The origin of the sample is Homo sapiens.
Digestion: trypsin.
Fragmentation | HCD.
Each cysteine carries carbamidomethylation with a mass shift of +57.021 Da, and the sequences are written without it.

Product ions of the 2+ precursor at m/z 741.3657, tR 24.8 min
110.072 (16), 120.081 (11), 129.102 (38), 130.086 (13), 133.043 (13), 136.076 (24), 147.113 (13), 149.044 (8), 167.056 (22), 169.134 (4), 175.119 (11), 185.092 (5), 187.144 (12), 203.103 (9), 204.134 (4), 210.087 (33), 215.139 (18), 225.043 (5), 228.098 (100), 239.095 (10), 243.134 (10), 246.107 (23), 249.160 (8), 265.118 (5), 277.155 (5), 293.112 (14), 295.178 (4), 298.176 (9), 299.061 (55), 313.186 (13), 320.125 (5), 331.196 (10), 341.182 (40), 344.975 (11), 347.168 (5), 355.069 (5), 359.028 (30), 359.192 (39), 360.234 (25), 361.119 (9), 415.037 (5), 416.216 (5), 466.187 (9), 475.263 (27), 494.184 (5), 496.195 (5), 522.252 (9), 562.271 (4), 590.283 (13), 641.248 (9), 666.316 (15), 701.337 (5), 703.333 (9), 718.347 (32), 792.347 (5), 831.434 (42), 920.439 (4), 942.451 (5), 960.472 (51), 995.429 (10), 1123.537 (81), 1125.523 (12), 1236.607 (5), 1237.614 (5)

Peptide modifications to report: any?
Yes, modified as follows: carbamylation on the N-terminus.

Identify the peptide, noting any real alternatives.
[Carbamyl]-TTIYEIQDDRGK (0.99)

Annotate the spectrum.
228.098 [b2-H2O], 1123.537 [y9], 960.472 [y8], 831.434 [y7], 341.182 [b3-H2O], 359.192 [b3], 129.102 [y1-H2O], 718.347 [y6], 475.263 [y4], 360.234 [y3], 136.076 [imm Y], 246.107 [b2], 215.139 [int TI], 293.112 [int YE], 590.283 [y5], 130.086 [y1-NH3], 147.113 [y1], 187.144 [int TI-CO], 243.134 [int EI], 331.196 [a3], 522.252 [b4], 249.160 [int IY-CO], 1237.614 [y10 isotope], 265.118 [int YE-CO], 277.155 [int IY], 1236.607 [y10], 942.451 [y8-H2O], 416.216 [y7++], 204.134 [y2], 562.271 [y9++]

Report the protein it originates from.
Gamma-interferon-inducible protein 16 (IFI16, Q16666), residues 331 to 342.

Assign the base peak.
It is b2-H2O at m/z 228.098: the first 2 residues (TT), charge 1+ after loss of water.

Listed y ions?
y1, y2, y3, y4, y5, y6, y7, y8, y9 and y10.